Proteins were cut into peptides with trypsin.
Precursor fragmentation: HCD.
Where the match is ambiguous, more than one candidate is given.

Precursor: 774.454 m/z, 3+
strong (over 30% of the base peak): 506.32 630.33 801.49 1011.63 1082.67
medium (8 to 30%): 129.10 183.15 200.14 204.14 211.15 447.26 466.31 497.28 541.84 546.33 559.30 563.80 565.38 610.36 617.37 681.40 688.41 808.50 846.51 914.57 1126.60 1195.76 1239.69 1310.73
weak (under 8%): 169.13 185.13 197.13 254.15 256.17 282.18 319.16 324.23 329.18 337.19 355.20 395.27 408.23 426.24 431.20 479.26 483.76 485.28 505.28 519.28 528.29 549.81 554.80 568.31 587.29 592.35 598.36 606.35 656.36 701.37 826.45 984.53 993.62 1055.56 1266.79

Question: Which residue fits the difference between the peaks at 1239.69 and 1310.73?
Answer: Subtraction gives 71.04, which matches the residue mass of alanine (A) (71.04).

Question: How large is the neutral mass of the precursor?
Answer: 2320.340 Da, i.e. (m/z − 1.00728) × 3.

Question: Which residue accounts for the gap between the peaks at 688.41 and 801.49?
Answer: gap=113.08; residue=leucine or isoleucine (L/I); residue mass=113.08

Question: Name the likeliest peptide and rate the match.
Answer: AKEMGLPVGTAAIAPIIAAVKDGK, probability 0.99

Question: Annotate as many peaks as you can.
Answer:
| m/z | ion |
|---|---|
| 129.10 | y(1)-H2O |
| 169.13 | int PV-CO |
| 183.15 | int LP-CO |
| 185.13 | int AI |
| 197.13 | int PV |
| 200.14 | b(2) |
| 204.14 | y(2) |
| 211.15 | int LP |
| 254.15 | int PVG |
| 256.17 | int AAI |
| 282.18 | int IAP |
| 319.16 | y(3) |
| 324.23 | int PII |
| 329.18 | b(3) |
| 355.20 | int PVGT |
| 395.27 | int IAPI |
| 426.24 | int PVGTA |
| 431.20 | int EMGL |
| 447.26 | y(4) |
| 466.31 | int PIIAA |
| 483.76 | b(10)-H2O(2+) |
| 497.28 | int PVGTAA |
| 506.32 | y(10)(2+) |
| 519.28 | b(11)-H2O(2+) |
| 528.29 | b(11)(2+) |
| 541.84 | y(11)(2+) |
| 546.33 | y(5) |
| 554.80 | b(12)-H2O(2+) |
| 563.80 | b(12)(2+) |
| 565.38 | int PIIAAV |
| 617.37 | y(6) |
| 630.33 | b(6) |
| 688.41 | y(7) |
| 801.49 | y(8) |
| 826.45 | b(8) |
| 846.51 | y(18)(2+) |
| 914.57 | y(9) |
| 984.53 | b(10) |
| 993.62 | y(10)-H2O |
| 1011.63 | y(10) |
| 1055.56 | b(11) |
| 1082.67 | y(11) |
| 1126.60 | b(12) |
| 1195.76 | y(12) |
| 1239.69 | b(13) |
| 1266.79 | y(13) |
| 1310.73 | b(14) |

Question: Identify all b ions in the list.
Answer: b2, b3, b6, b8, b10, b11, b12, b13 and b14.

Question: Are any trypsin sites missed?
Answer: The peptide has 2, after K2 and K21.

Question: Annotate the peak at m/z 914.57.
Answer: m/z 914.57 is y(9): the last 9 residues (IIAAVKDGK), charge 1+.